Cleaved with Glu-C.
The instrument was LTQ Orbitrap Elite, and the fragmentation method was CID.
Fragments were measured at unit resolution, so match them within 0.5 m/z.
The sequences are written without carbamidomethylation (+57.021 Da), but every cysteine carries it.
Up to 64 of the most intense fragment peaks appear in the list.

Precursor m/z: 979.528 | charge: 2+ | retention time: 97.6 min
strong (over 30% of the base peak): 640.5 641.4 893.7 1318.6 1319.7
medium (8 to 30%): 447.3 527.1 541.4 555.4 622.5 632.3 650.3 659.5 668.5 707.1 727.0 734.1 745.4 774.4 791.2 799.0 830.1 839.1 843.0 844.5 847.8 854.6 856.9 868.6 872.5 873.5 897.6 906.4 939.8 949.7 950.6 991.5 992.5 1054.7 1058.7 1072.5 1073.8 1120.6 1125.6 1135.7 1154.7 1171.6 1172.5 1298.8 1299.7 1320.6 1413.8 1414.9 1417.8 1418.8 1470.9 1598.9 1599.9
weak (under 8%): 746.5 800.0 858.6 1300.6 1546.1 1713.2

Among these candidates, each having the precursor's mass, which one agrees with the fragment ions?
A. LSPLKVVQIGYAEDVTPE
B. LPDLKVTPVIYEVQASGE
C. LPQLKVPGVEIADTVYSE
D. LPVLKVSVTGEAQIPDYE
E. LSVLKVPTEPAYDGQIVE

Final answer: E, LSVLKVPTEPAYDGQIVE.

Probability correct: 99%
Identified fragments:
541.4 → b5
622.5 → b6-H2O
640.5 → b6
641.4 → b6+i
830.1 → y15^2
949.7 → b9-H2O
950.6 → b9-H2O+i
991.5 → y9
992.5 → y9+i
1120.6 → y10
1135.7 → b11
1298.8 → b12
1299.7 → b12+i
1318.6 → y12
1319.7 → y12+i
1413.8 → b13
1414.9 → b13+i
1417.8 → y13
1418.8 → y13+i
1470.9 → b14
1598.9 → b15
1599.9 → b15+i